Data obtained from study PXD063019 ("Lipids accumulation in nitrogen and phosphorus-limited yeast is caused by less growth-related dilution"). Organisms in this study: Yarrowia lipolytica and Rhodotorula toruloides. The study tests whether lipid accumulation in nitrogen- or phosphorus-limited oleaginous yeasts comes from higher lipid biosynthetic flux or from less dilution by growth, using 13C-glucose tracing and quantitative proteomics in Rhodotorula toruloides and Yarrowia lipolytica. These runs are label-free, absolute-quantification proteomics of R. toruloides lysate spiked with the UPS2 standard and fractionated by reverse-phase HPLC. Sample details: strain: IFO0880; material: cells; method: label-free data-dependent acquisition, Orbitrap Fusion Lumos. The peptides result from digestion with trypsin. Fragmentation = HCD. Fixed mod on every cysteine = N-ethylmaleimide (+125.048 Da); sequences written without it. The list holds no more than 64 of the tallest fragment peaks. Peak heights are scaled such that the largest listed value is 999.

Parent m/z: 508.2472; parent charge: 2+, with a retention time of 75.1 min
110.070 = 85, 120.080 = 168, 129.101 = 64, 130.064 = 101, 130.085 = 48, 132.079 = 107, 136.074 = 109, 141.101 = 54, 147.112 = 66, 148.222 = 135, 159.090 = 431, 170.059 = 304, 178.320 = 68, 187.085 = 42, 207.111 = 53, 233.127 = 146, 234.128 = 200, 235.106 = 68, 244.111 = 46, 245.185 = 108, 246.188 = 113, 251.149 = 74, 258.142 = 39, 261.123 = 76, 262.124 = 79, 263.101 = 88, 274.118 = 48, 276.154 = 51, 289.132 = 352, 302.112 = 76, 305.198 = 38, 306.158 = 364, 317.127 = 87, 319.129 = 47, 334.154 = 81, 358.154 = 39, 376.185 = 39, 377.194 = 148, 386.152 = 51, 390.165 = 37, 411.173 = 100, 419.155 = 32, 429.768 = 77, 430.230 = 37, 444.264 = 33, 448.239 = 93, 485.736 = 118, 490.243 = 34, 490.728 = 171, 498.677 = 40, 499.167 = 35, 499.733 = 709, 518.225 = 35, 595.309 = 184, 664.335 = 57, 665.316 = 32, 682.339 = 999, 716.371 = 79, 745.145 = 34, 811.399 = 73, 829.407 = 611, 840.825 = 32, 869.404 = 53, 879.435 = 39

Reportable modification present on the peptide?
No, none to report.

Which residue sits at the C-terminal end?
Lysine, i.e. K.

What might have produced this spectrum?
WFSFATEK
Conf.: 0.99

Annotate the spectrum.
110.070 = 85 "?", 120.080 = 168 "imm. F", 129.101 = 64 "y1-H2O", 130.064 = 101 "?", 130.085 = 48 "y1-NH3", 132.079 = 107 "?", 136.074 = 109 "?", 141.101 = 54 "?", 147.112 = 66 "y1", 148.222 = 135 "?", 159.090 = 431 "imm. W", 170.059 = 304 "?", 178.320 = 68 "?", 187.085 = 42 "?", 207.111 = 53 "int FS-CO", 233.127 = 146 "?", 234.128 = 200 "?", 235.106 = 68 "int FS", 244.111 = 46 "?", 245.185 = 108 "?", 246.188 = 113 "?", 251.149 = 74 "?", 258.142 = 39 "y2-H2O", 261.123 = 76 "?", 262.124 = 79 "?", 263.101 = 88 "?", 274.118 = 48 "?", 276.154 = 51 "y2", 289.132 = 352 "?", 302.112 = 76 "?", 305.198 = 38 "?", 306.158 = 364 "a2", 317.127 = 87 "?", 319.129 = 47 "?", 334.154 = 81 "b2", 358.154 = 39 "?", 376.185 = 39 "?", 377.194 = 148 "?", 386.152 = 51 "?", 390.165 = 37 "?", 411.173 = 100 "?", 419.155 = 32 "?", 429.768 = 77 "?", 430.230 = 37 "y4-H2O", 444.264 = 33 "?", 448.239 = 93 "y4", 485.736 = 118 "?", 490.243 = 34 "?", 490.728 = 171 "?", 498.677 = 40 "?", 499.167 = 35 "?", 499.733 = 709 "precursor-NH3++", 518.225 = 35 "?", 595.309 = 184 "y5", 664.335 = 57 "y6-H2O", 665.316 = 32 "y6-NH3", 682.339 = 999 "y6", 716.371 = 79 "?", 745.145 = 34 "?", 811.399 = 73 "y7-H2O", 829.407 = 611 "y7", 840.825 = 32 "?", 869.404 = 53 "?", 879.435 = 39 "?"

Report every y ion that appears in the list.
y1, y2, y4, y5, y6 and y7.

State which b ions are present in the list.
b2.